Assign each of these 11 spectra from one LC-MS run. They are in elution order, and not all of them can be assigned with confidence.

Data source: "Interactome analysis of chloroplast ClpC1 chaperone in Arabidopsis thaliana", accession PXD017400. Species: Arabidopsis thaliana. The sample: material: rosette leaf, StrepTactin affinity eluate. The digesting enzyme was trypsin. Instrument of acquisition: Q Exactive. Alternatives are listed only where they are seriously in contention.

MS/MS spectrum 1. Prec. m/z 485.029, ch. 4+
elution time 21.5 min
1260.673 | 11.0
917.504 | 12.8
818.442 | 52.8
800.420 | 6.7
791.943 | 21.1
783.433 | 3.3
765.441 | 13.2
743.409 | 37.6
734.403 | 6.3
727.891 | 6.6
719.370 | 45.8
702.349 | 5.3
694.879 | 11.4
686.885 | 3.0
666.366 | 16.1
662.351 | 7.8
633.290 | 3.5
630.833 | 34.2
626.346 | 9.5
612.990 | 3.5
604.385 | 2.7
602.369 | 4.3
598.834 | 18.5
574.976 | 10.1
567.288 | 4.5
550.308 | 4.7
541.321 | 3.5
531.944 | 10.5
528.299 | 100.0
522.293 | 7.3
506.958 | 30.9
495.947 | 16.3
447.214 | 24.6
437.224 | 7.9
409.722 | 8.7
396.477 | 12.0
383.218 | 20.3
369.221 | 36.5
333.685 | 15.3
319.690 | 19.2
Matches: {"AGLIPPKPM[+15.9949]VVVGSKN[+0.9840]GQK": "95%"}
Modified residues: oxidation on M9 and deamidation on N16
Calculated monoisotopic mass: 1936.0816 Da
What each peak is: 528.299 [y15³⁺], 818.442 [y8], 719.370 [y7], 743.409 [y14²⁺], 630.833 [y12²⁺], 447.214 [y4], 791.943 [y15²⁺], 598.834 [y12-CH4SO²⁺], 495.947 [y14³⁺], 666.366 [int. PPKPM[+15.9949]V], 917.504 [y9], 694.879 [y13²⁺], 1260.673 [y12], 409.722 [y8²⁺], 662.351 [y6], 800.420 [y8-H2O], 734.403 [y14-H2O²⁺], 702.349 [y7-NH3], 783.433 [y15-NH3²⁺]

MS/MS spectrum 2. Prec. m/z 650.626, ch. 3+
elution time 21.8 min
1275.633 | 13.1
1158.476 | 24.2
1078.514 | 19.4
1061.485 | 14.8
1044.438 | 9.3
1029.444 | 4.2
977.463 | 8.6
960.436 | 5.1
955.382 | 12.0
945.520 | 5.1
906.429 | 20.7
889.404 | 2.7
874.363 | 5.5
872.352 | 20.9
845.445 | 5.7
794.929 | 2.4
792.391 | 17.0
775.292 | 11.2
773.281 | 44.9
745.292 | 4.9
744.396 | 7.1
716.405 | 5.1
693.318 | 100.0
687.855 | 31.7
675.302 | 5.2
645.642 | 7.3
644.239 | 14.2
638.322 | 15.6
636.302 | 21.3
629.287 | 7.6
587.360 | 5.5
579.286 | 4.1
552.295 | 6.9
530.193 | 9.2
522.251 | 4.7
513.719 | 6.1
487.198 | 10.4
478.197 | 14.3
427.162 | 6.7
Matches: {"M[+15.9949]VGEN[-17.0265]NEVTANVGGGSSSNK": "55%", "M[+15.9949]VGENN[-17.0265]EVTANVGGGSSSNK": "20%"}
The fragments leave the site open.
What each peak is (best match): 693.318 [y8], 773.281 [b7], 1158.476 [b11], 636.302 [y7], 872.352 [b8], 906.429 [y10], 1078.514 [y12], 792.391 [y9], 1061.485 [y12-NH3], 644.239 [b6], 955.382 [b9-H2O], 1044.438 [b10], 530.193 [b5], 977.463 [y11], 629.287 [p-CH4SO³⁺], 675.302 [y8-H2O], 960.436 [y11-NH3], 522.251 [y5], 889.404 [y10-NH3]

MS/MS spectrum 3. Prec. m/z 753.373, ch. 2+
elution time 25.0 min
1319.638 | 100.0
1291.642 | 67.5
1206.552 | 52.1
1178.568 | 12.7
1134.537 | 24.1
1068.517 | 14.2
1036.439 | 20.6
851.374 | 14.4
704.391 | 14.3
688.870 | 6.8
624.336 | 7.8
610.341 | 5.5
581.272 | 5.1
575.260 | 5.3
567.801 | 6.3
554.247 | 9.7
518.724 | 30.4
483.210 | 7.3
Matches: {"GRGGSTGYDNAVALPA": "90%"}
Modified residues: none
Calculated monoisotopic mass: 1504.7270 Da
What each peak is: 1319.638 [b14], 1291.642 [a14], 1206.552 [b13], 518.724 [b11²⁺], 1036.439 [b11], 851.374 [b9], 1178.568 [y12], 483.210 [b10²⁺]

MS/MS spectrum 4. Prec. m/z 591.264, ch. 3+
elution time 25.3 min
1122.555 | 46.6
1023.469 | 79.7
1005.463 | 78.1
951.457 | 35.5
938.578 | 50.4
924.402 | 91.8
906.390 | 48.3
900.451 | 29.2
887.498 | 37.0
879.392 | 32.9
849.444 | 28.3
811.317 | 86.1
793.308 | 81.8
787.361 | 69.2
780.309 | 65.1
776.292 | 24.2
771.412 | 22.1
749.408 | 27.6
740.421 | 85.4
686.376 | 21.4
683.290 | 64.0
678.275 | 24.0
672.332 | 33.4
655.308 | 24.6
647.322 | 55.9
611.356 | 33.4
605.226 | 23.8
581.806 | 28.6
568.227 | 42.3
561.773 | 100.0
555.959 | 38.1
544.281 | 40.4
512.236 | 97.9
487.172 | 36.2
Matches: {"YDDNAAVVIDQEGNPK + an aluminium ion in place of three protons (+23.958 Da) (site open)": "40%"}
What each peak is: 561.773 [y10²⁺], 512.236 [y9²⁺], 924.402 [y8], 811.317 [y7], 793.308 [y7-H2O], 1023.469 [y9], 1005.463 [y9-H2O], 906.390 [y8-H2O], 672.332 [y6], 655.308 [y6-NH3]

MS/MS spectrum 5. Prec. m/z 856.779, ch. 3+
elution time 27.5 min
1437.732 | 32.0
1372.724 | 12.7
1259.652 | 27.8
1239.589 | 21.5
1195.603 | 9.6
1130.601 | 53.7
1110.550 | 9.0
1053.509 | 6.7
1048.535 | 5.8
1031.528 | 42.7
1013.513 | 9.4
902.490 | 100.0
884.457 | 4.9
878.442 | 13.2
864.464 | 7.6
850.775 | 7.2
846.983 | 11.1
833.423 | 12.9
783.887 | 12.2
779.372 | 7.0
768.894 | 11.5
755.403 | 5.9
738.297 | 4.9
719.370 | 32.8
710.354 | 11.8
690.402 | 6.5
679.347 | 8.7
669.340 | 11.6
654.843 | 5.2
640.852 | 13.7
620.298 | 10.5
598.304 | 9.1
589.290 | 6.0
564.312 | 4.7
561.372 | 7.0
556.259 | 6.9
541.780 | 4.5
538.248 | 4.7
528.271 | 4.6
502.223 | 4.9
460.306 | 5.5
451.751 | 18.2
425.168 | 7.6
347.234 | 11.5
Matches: {"VVVEHDGKTTELEVEPDETILSK picked at isotope +1": "99%"}
Modified residues: none
Calculated monoisotopic mass: 2566.3014 Da
What each peak is: 902.490 [y8], 1130.601 [y10], 1031.528 [y9], 719.370 [b13²⁺], 1437.732 [b13], 1259.652 [y11], 451.751 [y8²⁺], 833.423 [b15²⁺], 1372.724 [y12], 710.354 [b13-H2O²⁺], 768.894 [b14²⁺], 347.234 [y3], 1195.603 [b11], 1013.513 [y9-H2O], 598.304 [b11²⁺], 679.347 [b6], 864.464 [b8], 850.775 [p-NH3³⁺], 561.372 [y5], 690.402 [y6], 589.290 [b11-H2O²⁺], 1048.535 [b10-H2O], 460.306 [y4], 654.843 [b12²⁺], 884.457 [y8-H2O], 564.312 [b5]

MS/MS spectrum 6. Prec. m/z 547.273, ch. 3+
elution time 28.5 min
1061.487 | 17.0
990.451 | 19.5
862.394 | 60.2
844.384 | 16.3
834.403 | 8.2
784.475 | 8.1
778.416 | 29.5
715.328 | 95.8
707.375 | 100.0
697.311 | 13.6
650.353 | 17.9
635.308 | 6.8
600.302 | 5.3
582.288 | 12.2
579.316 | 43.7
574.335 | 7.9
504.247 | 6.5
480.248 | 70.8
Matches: {"KLENN[+0.9840]DFAGAVFEGK": "60%", "KLEN[+0.9840]NDFAGAVFEGK": "35%"}
The fragments leave the site open.
What each peak is (best match): 707.375 [y7], 715.328 [b6], 480.248 [y4], 862.394 [b7], 579.316 [y5], 778.416 [y8], 990.451 [b9], 650.353 [y6], 1061.487 [b10], 844.384 [b7-H2O], 697.311 [b6-H2O], 582.288 [b5-H2O], 834.403 [a7], 600.302 [b5]

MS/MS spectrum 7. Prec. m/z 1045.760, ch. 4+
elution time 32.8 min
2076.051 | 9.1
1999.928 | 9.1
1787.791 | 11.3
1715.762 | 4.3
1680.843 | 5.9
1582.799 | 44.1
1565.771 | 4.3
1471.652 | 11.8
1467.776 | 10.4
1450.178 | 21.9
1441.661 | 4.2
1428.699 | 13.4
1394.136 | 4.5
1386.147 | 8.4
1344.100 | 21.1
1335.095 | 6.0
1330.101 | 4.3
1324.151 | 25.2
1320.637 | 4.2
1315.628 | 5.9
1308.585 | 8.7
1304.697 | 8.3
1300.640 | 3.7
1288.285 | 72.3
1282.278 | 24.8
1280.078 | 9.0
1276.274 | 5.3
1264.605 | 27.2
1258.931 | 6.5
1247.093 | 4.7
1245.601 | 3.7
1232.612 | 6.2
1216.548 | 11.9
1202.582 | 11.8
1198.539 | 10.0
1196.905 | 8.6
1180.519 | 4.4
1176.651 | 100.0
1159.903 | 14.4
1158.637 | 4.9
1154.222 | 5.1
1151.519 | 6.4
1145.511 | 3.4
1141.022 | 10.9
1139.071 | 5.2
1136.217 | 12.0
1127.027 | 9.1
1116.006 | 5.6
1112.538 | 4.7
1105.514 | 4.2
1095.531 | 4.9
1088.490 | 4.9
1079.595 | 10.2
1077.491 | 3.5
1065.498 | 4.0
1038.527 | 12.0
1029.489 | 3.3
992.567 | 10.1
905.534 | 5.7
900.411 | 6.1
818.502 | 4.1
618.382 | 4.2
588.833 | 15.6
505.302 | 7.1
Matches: unidentified

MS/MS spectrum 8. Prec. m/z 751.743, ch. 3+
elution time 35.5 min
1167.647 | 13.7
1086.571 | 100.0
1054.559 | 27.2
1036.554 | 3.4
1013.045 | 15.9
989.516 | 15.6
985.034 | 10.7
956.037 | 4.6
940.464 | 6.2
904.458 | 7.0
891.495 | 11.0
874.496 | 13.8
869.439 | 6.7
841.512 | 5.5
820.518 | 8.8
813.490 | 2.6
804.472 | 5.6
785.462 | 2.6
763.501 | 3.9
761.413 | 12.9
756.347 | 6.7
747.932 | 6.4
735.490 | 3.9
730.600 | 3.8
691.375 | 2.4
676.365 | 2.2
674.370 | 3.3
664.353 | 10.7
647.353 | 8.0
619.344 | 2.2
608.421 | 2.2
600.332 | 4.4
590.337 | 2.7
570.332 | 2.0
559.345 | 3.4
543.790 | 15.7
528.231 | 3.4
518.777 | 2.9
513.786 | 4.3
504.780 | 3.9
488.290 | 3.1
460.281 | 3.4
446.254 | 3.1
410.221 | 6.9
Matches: {"KK[+57.0215]FETLSYLPDLSDVELAK": "25%", "K[+57.0215]KFETLSYLPDLSDVELAK": "20%", "[+57.0215]-KKFETLSYLPDLSDVELAK": "15%", "KKFE[+57.0215]TLSYLPDLSDVELAK": "10%"}
The fragments leave the site open.
What each peak is (best match): 1086.571 [y10], 1054.559 [b8], 543.790 [y10²⁺], 989.516 [y9], 874.496 [y8], 1167.647 [b9], 761.413 [y7], 891.495 [b7], 804.472 [b6], 600.332 [y11²⁺], 528.231 [int. PDLSD], 559.345 [y5], 460.281 [y4], 1036.554 [b8-H2O], 674.370 [y6], 446.254 [b7²⁺], 518.777 [b8-H2O²⁺], 590.337 [b4], 691.375 [b5]

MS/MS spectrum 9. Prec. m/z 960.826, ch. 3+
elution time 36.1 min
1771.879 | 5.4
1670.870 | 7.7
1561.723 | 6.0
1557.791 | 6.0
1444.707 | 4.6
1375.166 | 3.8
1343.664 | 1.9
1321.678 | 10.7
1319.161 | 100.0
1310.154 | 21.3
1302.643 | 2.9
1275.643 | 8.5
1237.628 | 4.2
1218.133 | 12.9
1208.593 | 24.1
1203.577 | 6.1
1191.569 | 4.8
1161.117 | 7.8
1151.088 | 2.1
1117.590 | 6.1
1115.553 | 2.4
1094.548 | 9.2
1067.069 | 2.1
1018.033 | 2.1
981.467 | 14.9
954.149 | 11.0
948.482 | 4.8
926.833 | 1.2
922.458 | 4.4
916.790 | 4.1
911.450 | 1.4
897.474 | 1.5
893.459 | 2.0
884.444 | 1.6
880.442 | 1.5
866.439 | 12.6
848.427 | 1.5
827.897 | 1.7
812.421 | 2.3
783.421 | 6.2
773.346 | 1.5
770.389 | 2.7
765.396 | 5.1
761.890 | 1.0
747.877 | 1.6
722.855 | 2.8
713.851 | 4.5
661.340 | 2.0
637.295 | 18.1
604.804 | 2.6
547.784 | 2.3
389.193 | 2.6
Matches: {"QGVEKMDGPPKFLMLNLNEIESSFR picked at isotope +1": "60%"}
What each peak is: 1208.593 [y10], 981.467 [y8], 1321.678 [y11], 1094.548 [y9], 1191.569 [y10-NH3], 604.804 [y10²⁺], 547.784 [y9²⁺], 1018.033 [y17²⁺], 661.340 [y11²⁺], 893.459 [b16²⁺], 884.444 [b16-H2O²⁺], 848.427 [y14-NH3²⁺]

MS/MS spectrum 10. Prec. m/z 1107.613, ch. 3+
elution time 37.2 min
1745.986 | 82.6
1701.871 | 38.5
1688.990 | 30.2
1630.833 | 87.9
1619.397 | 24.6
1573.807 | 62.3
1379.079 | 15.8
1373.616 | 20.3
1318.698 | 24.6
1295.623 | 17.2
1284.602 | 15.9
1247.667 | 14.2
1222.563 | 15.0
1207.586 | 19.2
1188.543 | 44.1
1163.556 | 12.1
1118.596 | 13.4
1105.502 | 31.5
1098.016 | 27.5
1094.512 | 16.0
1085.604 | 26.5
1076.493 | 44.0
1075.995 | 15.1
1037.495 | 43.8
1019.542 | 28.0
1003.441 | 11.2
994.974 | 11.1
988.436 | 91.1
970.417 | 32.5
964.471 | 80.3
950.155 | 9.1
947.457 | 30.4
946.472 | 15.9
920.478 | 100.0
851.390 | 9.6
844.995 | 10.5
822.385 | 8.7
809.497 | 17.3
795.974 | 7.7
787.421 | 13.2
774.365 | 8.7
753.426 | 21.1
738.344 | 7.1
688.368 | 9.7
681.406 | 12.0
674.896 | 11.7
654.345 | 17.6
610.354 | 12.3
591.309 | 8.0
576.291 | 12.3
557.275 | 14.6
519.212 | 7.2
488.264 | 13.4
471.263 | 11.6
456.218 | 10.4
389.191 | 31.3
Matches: {"LFIVHAKPNAVSAVGLAGPGTAEVVPYVDADLK picked at isotope +2": "90%"}
Modified residues: none
Calculated monoisotopic mass: 3317.8024 Da
What each peak is: 920.478 [y8], 1630.833 [y16], 1745.986 [b18], 1573.807 [y15], 1701.871 [y17], 1688.990 [b17], 1019.542 [y9], 1318.698 [y12], 809.497 [b7], 1247.667 [y11], 1118.596 [y10], 787.421 [y15²⁺], 681.406 [b6], 674.896 [b13²⁺], 844.995 [b17²⁺]

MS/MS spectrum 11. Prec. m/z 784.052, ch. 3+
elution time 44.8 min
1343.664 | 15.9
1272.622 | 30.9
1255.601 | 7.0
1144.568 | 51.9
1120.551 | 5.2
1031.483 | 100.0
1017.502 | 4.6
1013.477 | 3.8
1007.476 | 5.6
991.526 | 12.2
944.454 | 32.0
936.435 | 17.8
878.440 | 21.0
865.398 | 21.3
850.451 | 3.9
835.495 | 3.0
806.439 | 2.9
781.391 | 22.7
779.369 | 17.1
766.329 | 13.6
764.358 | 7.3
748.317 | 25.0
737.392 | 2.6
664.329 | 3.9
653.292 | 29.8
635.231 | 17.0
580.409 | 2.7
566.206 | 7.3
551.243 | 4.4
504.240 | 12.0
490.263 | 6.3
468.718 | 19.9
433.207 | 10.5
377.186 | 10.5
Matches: {"YTDE[+57.0215]SLVAAAQLSYQYISDR": "15%", "[+57.0215]-YTDESLVAAAQLSYQYISDR": "10%", "YTD[+57.0215]ESLVAAAQLSYQYISDR": "10%"}
The fragments leave the site open.
What each peak is (best match): 1031.483 [y8], 1144.568 [y9], 944.454 [y7], 1272.622 [y10], 748.317 [b6-H2O], 781.391 [y6], 865.398 [b7], 936.435 [b8], 635.231 [b5-H2O], 1343.664 [y11], 766.329 [b6], 566.206 [b4], 764.358 [y6-NH3], 1255.601 [y10-NH3], 490.263 [y4], 1007.476 [b9], 1013.477 [y8-H2O]